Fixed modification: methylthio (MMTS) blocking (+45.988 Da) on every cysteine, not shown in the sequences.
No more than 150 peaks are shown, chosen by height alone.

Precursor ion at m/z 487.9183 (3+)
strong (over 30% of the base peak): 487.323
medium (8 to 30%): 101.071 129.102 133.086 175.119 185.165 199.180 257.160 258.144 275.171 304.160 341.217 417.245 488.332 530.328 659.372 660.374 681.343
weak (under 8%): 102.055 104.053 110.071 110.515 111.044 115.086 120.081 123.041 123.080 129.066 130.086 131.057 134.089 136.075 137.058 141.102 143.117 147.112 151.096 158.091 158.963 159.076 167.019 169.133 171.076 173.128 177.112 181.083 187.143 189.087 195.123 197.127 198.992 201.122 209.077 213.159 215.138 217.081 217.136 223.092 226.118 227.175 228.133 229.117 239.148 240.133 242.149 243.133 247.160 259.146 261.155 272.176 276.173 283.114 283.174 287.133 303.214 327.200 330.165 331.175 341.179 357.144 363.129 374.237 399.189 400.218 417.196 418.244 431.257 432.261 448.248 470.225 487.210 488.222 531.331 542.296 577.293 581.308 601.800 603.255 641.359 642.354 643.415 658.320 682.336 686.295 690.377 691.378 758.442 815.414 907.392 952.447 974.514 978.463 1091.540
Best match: TDLSADTVELIER (confidence 99%)
Mods: none
Chemical formula: C61H104N16O25
Explained intensity: 23%
Neutral mass: 1460.733 Da
Order not fixed by the main ion series: T1-D2
Ion assignments: 102.055 immonium E | 158.091 y1-NH3 | 175.119 y1 | 189.087 a2 | 217.081 b2 | 287.133 y2-NH3 | 304.160 y2 | 330.165 b3 | 399.189 b4-H2O | 400.218 y3-NH3 | 417.196 b4 | 417.245 y3 | 418.244 y3 13C | 470.225 b5-H2O | 530.328 y4 | 531.331 y4 13C | 603.255 b6 | 641.359 y5-H2O | 659.372 y5 | 660.374 y5 13C | 686.295 b7-H2O | 758.442 y6 | 974.514 y8

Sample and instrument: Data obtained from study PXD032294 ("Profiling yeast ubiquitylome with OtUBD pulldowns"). Sample source (organism): Saccharomyces cerevisiae. Sample conditions: material: whole cell lysate, affinity pulldown eluate; medium: YPD; time: mid-exponential phase. Digestion of the proteins employed trypsin. MS/MS acquired on Q Exactive.